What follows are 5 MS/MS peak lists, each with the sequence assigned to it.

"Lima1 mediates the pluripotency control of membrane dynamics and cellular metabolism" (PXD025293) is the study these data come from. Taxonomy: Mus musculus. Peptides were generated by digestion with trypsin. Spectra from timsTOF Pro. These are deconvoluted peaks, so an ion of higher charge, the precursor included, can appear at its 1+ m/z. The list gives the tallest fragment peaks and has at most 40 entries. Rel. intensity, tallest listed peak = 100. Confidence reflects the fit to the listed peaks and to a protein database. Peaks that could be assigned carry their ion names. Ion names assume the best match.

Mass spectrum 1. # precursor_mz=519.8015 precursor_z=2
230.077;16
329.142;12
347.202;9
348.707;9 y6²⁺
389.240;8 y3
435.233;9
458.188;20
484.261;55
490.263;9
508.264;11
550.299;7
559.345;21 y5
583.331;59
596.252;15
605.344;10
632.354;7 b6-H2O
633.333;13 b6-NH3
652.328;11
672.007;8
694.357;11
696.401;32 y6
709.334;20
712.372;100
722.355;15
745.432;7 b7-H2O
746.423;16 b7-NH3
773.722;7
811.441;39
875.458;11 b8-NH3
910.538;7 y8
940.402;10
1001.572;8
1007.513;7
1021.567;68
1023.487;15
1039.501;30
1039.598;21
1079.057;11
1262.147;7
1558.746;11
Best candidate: QTIHGILEK
Confidence: confident, 98%
Runners-up: none in contention
Theoretical neutral mass: 1037.5869 Da

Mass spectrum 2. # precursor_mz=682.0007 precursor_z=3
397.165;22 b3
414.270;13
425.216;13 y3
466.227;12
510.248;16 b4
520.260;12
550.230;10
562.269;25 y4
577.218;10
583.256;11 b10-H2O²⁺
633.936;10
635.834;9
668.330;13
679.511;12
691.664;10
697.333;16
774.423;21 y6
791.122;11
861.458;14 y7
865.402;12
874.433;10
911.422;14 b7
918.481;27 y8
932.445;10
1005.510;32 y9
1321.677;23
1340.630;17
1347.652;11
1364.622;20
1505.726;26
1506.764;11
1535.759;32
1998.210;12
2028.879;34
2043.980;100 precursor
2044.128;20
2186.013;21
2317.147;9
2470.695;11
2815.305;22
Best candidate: C[Carbamidomethyl]VHIWNTQSGSLVHSYR
Confidence: confident, 99%
Runners-up: none in contention
Theoretical neutral mass: 2042.9745 Da

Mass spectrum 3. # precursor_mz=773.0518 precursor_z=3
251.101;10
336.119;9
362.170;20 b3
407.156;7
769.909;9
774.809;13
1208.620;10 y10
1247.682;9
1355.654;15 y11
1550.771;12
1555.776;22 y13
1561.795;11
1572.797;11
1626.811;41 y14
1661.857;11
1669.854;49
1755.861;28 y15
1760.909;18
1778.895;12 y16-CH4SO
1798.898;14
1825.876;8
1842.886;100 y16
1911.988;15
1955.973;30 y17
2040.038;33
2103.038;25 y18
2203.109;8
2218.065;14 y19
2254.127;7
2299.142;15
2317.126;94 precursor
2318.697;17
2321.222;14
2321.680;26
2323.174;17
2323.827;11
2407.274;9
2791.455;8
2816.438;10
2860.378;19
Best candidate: VDFLSEASIM[Oxidation]GQFSHHNIIR
Confidence: fairly confident, 90%
Runners-up: none in contention
Theoretical neutral mass: 2316.1321 Da

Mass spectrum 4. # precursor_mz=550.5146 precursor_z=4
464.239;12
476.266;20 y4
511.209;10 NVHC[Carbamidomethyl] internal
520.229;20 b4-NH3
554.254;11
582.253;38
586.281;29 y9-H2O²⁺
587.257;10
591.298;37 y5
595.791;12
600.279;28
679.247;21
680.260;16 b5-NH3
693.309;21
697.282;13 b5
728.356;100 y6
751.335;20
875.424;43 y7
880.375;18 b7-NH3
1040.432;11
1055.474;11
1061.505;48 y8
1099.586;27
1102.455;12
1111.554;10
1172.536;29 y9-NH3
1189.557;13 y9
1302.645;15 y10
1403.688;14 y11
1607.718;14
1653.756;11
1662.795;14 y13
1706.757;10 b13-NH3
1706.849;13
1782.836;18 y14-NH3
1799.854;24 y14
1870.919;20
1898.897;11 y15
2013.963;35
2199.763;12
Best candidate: WNVHC[Carbamidomethyl]VTLQWFHDSIEK
Confidence: confident, 99%
Runners-up: none in contention
Theoretical neutral mass: 2198.0367 Da

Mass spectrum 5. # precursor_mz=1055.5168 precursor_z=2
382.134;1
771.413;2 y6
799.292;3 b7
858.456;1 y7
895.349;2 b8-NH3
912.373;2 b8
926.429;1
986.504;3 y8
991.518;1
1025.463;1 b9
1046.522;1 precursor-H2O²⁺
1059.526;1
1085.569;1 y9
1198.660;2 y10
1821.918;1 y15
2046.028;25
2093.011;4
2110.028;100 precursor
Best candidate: SNSEM[Oxidation]SFILVQSHM[Oxidation]NLLK
Confidence: fairly confident, 90%
Runners-up: none in contention
Theoretical neutral mass: 2109.0235 Da